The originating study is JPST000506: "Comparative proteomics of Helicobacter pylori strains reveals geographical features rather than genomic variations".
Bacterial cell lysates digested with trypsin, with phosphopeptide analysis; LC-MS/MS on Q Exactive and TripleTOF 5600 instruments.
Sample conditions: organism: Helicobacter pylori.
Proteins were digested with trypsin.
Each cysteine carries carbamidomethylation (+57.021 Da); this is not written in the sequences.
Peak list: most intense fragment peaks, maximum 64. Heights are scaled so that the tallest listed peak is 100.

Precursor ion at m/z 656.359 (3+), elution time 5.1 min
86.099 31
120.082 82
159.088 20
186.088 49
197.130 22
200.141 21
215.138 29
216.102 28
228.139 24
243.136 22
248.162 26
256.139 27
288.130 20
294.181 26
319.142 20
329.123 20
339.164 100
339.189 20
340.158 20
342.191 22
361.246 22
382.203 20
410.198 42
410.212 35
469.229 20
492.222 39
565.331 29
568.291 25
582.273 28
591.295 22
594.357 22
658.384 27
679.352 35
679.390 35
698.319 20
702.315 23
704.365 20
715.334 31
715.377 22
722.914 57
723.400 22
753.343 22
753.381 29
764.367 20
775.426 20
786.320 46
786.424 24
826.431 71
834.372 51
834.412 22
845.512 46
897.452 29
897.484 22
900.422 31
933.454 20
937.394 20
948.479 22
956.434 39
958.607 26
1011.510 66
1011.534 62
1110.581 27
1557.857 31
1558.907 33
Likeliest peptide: [Gln->pyro-Glu]-QLNALEELDINKPLVFK (confidence 0.99)
Modified residues: cyclisation to pyroglutamate on the N-terminus
Chemical formula: C91H147N21O27
Bonds covered: 8 of 16
Source protein: DNA polymerase III subunit alpha (dnaE, P56157)
Fragment annotation:
- 86.099: immonium L/I
- 120.082: immonium F
- 197.130: y3^2+
- 294.181: y2
- 339.164: b3
- 410.198: b4
- 658.384: y11^2+
- 722.914: y12^2+
- 845.512: y7
- 958.607: y8